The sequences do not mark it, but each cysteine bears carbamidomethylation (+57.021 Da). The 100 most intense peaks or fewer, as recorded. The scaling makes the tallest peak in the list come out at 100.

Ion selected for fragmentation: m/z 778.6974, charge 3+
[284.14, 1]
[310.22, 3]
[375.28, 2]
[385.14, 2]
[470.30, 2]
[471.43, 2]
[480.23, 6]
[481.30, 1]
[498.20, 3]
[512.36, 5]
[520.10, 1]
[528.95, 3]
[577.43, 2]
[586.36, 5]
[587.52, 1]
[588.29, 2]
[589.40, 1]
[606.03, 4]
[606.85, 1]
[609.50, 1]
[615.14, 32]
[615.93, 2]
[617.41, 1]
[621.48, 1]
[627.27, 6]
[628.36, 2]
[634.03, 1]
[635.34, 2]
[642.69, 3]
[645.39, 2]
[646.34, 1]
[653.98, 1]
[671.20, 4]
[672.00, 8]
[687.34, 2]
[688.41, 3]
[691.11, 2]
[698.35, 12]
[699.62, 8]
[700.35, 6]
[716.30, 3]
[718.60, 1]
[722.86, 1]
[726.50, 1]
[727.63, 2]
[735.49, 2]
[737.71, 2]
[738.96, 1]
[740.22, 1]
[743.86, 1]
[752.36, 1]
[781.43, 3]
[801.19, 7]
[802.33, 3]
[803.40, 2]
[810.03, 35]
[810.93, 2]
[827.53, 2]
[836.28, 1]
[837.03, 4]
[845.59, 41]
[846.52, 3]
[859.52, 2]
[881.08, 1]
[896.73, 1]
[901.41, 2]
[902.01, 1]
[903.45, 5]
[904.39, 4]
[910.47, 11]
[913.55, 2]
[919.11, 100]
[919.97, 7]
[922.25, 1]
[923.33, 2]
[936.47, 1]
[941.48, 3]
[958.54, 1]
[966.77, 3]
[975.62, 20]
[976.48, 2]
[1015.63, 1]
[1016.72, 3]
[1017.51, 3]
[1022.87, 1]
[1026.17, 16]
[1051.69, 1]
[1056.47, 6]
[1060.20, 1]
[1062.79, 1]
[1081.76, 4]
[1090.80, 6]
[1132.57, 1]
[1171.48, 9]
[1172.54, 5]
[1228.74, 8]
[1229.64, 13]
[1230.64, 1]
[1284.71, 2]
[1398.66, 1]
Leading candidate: GPETLFAGYNLN[+0.9840]DNEWHTVR (confident)
Modified residues: deamidation on N12
Formula: C104H148N28O34
Backbone bonds with an ion: 15 of 19
Observed mass: 2333.070 Da
Order taken from the database: G1-P2, H17-R20
Ion assignments: b5-H2O = 480.23, b5-H2O 13C = 481.30, b5 = 498.20, y4 = 512.36, y8(2+) = 528.95, y9(2+) = 586.36, b6-H2O = 627.27, b6-H2O 13C = 628.36, y10(2+) = 642.69, y5 = 698.35, y11(2+) = 699.62, b7 = 716.30, y12(2+) = 781.43, y13(2+) = 810.03, y6 = 827.53, y14(2+) = 845.59, y15(2+) = 919.11, y7 = 941.48, y16(2+) = 975.62, y17(2+) = 1026.17, y8 = 1056.47, y18(2+) = 1090.80, y9 = 1171.48, y9 13C = 1172.54, y10 = 1284.71

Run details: Species in the dataset: Mus musculus and Rattus norvegicus. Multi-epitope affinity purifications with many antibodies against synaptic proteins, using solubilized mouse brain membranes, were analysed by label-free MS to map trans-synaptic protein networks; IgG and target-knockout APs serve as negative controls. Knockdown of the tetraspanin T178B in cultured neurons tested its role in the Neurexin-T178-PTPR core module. Experimental condition: material: brain membrane fraction; treatment: affinity purification with anti-NXPH3; method: Orbitrap Elite, CID top10. The protease used was trypsin. Peptide fragmentation: CID. Low-resolution MS/MS; allow 0.5 m/z on fragment masses.